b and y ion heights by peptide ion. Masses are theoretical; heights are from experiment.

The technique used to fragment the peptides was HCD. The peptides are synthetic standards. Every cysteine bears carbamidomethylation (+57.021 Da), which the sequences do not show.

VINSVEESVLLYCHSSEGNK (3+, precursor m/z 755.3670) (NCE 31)
```text
147.1128|56 (y1)
213.1598|100 (b2)
261.1557|13 (y2)
318.1772|37 (y3)
327.2027|36 (b3)
414.2347|27 (b4)
447.2198|17 (y4)
459.6903|6 (y8++)
513.3031|2 (b5)
534.2518|16 (y5)
541.2220|31 (y9++)
597.7640|24 (y10++)
621.2839|43 (y6)
747.3563|7 (y13++)
758.3428|41 (y7)
811.8776|14 (y14++)
858.4203|18 (b8)
876.3989|28 (y15++)
918.3734|37 (y8)
925.9331|20 (y16++)
969.4491|17 (y17++)
1002.4726|9 (b18++)
1026.4706|17 (y18++)
1070.5729|3 (b10)
1081.4368|98 (y9)
1083.0126|5 (y19++)
1194.5208|54 (y10)
1307.6049|43 (y11)
1406.6732|9 (y12)
1493.7053|1 (y13)
1622.7479|5 (y14)
1751.7905|10 (y15)
```

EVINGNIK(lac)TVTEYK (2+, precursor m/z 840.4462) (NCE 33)
```text
147.1128|21 (y1)
229.1183|100 (b2)
310.1761|42 (y2)
342.2024|7 (b3)
439.2187|13 (y3)
513.2667|4 (b5)
527.2950|3 (y8++)
540.2664|51 (y4)
639.3348|24 (y5)
740.3825|66 (y6)
740.3937|66 (b7)
940.4986|88 (y7)
940.5098|88 (b8)
1053.5826|24 (y8)
1167.6256|21 (y9)
1224.6471|24 (y10)
```

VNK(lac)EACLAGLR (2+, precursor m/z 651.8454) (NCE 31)
```text
175.1190|100 (y1)
214.1186|22 (b2)
288.2030|9 (y2)
345.2245|42 (y3)
414.2347|51 (b3)
416.2616|42 (y4)
444.2182|3 (b7++)
529.3456|15 (y5)
614.3144|4 (b5)
774.3451|7 (b6)
887.4291|1 (b7)
958.4662|2 (b8)
```

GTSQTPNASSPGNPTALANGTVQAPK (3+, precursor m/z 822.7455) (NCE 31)
```text
147.1128|45 (y1)
158.1050|3 (y3++)
159.0764|14 (b2)
244.1656|100 (y2)
246.1084|1 (b3)
315.2027|36 (y3)
443.2613|39 (y4)
475.2147|56 (b5)
542.3297|13 (y5)
572.2675|11 (b6)
585.8275|1 (y12++)
634.3539|30 (y13++)
643.3774|8 (y6)
686.3104|8 (b7)
691.3754|3 (y14++)
700.3988|39 (y7)
757.3475|18 (b8)
768.4125|4 (y16++)
814.4418|86 (y8)
844.3795|10 (b9)
885.4789|98 (y9)
931.4116|21 (b10)
998.5629|43 (y10)
1069.6000|18 (y11)
1170.6477|5 (y12)
1199.5287|25 (b13)
1267.7004|18 (y13)
1381.7434|1 (y14)
```

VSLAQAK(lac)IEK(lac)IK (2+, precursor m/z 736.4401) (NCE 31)
```text
147.1128|100 (y1)
187.1077|42 (b2)
260.1969|21 (y2)
300.1918|23 (b3)
371.2289|32 (b4)
442.2660|23 (b8++)
460.3130|39 (y3)
487.3000|3 (y7++)
499.2875|16 (b5)
551.3293|2 (y8++)
570.3246|8 (b6)
586.8479|9 (y9++)
589.3555|31 (y4)
686.9059|11 (y11++)
702.4396|44 (y5)
770.4407|4 (b7)
902.5557|49 (y6)
973.5928|80 (y7)
1012.5673|13 (b9)
1101.6514|34 (y8)
1172.6885|48 (y9)
1285.7726|19 (y10)
1372.8046|2 (y11)
```

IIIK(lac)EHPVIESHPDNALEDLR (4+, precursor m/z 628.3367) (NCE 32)
```text
175.1190|16 (y1)
227.1754|44 (b2)
288.2030|100 (y2)
403.2299|4 (y3)
501.8028|1 (b8++)
521.7618|22 (y9++)
522.6277|1 (b13+++)
532.2725|2 (y4)
540.3755|1 (b4)
568.9565|2 (y15+++)
614.6429|5 (y16+++)
622.6634|20 (b16+++)
633.8073|3 (y11++)
645.3566|7 (y5)
660.3581|2 (b17+++)
716.3937|3 (y6)
724.3624|30 (y18+++)
754.8706|7 (y13++)
762.0571|76 (y19+++)
779.4092|3 (b20+++)
799.7518|15 (y20+++)
804.4048|3 (y14++)
830.4366|14 (y7)
852.9312|34 (y15++)
921.4607|9 (y16++)
933.4915|3 (b16++)
945.4636|5 (y8)
985.9819|5 (y17++)
1042.5164|10 (y9)
1054.5548|1 (b18++)
1086.0400|1 (y18++)
1142.5820|1 (y19++)
```

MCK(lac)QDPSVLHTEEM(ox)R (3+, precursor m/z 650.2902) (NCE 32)
```text
175.1190|23 (y1)
322.1544|22 (y2)
409.6767|18 (y6++)
416.6700|1 (b6++)
451.1969|11 (y3)
466.2187|17 (y7++)
515.7529|5 (y8++)
559.2690|3 (y9++)
580.2396|5 (y4)
607.7953|100 (y10++)
665.3088|28 (y11++)
681.2872|32 (y5)
685.3156|11 (b11++)
729.3381|16 (y12++)
749.8369|20 (b12++)
818.3461|45 (y6)
829.3961|30 (y13++)
931.4302|25 (y7)
1030.4987|4 (y8)
1117.5306|1 (y9)
1214.5834|21 (y10)
1329.6104|5 (y11)
1369.6239|2 (b11)
1457.6689|1 (y12)
```

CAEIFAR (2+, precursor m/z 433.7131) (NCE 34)
```text
175.1190|85 (y1)
232.0750|28 (b2)
246.1561|15 (y2)
361.1176|27 (b3)
393.2245|57 (y3)
506.3085|67 (y4)
635.3511|100 (y5)
706.3882|47 (y6)
```

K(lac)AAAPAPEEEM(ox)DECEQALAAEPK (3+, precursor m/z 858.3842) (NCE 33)
```text
147.1128|17 (y1)
244.1656|100 (y2)
272.1605|27 (b2)
343.1976|76 (b3)
373.2082|9 (y3)
414.2347|50 (b4)
444.2453|22 (y4)
511.2875|12 (b5)
515.2824|31 (y5)
582.3246|57 (b6)
628.3665|20 (y6)
699.4036|22 (y7)
808.4199|7 (b8)
827.4622|14 (y8)
937.4625|6 (b9)
956.5048|9 (y9)
```

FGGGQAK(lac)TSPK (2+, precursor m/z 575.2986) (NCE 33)
```text
147.1128|9 (y1)
205.0972|40 (b2)
244.1656|40 (y2)
262.1186|15 (b3)
316.6843|1 (y5++)
319.1401|6 (b4)
331.1976|32 (y3)
352.2029|1 (y6++)
359.6796|1 (b7++)
416.2322|2 (y7++)
432.2453|34 (y4)
444.7429|3 (y8++)
447.1987|6 (b5)
473.2536|2 (y9++)
501.7644|3 (y10++)
518.2358|3 (b6)
632.3614|38 (y5)
703.3985|73 (y6)
718.3519|2 (b7)
831.4570|16 (y7)
888.4785|23 (y8)
906.4316|1 (b9)
945.5000|61 (y9)
1002.5214|100 (y10)
```

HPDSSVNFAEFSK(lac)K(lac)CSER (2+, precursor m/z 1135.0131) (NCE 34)
```text
175.1190|24 (y1)
235.1190|100 (b2)
304.1616|3 (y2)
350.1459|6 (b3)
391.1936|8 (y3)
437.1779|4 (b4)
1084.4694|4 (b10)
1385.6366|4 (y10)
```

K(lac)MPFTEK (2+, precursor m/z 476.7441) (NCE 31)
```text
147.1128|10 (y1)
276.1554|6 (y2)
311.1658|5 (y5++)
332.1638|13 (b2)
339.1700|1 (b5++)
376.6860|1 (y6++)
377.2031|19 (y3)
429.2166|2 (b3)
524.2715|6 (y4)
576.2850|1 (b4)
621.3243|100 (y5)
677.3327|1 (b5)
752.3647|11 (y6)
```

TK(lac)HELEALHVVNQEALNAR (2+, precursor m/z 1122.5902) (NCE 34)
```text
175.1190|100 (y1)
302.1711|10 (b2)
439.2299|7 (b3)
568.2725|7 (b4)
681.3566|5 (b5)
994.5204|3 (b8)
1884.9814|5 (b16)
```